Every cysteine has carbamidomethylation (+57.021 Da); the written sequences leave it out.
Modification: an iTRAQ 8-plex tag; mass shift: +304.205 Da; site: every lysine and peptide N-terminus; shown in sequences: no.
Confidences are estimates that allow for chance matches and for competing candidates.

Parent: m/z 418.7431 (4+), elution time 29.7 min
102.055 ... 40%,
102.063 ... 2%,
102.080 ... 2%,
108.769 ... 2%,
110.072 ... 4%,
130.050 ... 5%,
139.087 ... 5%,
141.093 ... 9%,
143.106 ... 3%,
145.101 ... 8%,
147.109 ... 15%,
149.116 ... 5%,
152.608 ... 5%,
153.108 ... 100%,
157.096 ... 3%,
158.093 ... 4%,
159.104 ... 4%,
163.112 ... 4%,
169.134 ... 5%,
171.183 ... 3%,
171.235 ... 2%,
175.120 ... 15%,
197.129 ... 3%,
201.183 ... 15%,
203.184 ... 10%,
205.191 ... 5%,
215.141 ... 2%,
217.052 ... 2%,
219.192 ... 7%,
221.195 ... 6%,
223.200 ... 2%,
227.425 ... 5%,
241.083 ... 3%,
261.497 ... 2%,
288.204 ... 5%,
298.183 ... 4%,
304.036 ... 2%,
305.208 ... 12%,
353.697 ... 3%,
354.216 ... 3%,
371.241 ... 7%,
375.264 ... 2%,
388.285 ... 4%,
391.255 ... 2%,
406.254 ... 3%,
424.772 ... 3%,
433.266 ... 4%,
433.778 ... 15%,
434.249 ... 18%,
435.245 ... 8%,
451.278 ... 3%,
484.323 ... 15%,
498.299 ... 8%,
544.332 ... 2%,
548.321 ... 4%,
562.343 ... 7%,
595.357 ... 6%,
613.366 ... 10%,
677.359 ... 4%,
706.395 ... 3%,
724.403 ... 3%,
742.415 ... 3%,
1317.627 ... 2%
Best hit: EKEELM(+15.99)LR
Chance of being right: 0.99
Formula: C58[13C]14H126N18[15N]2O22S; Mass error: -3.2 ppm; Cleavages seen: 7 of 7; Order not fixed by the main ion series: none
Assignments:
- 102.055: imm(E)
- 158.093: y1-NH3
- 175.120: y1
- 288.204: y2
- 371.241: y3-CH4SO
- 406.254: a1
- 424.772: b2-H2O 2+
- 433.778: b2 2+
- 434.249: b1
- 435.245: y3
- 484.323: y4-CH4SO
- 498.299: b3 2+
- 548.321: y4
- 613.366: y5-CH4SO
- 677.359: y5

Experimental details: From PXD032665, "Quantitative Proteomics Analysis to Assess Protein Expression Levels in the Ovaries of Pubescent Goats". The specimen is from Capra hircus. Conditions of this sample: strain: Anhui white goat; material: ovary; itraq mix: prepubertal and pubertal ovaries. The proteins had been digested by trypsin. Acquired on Q Exactive HF.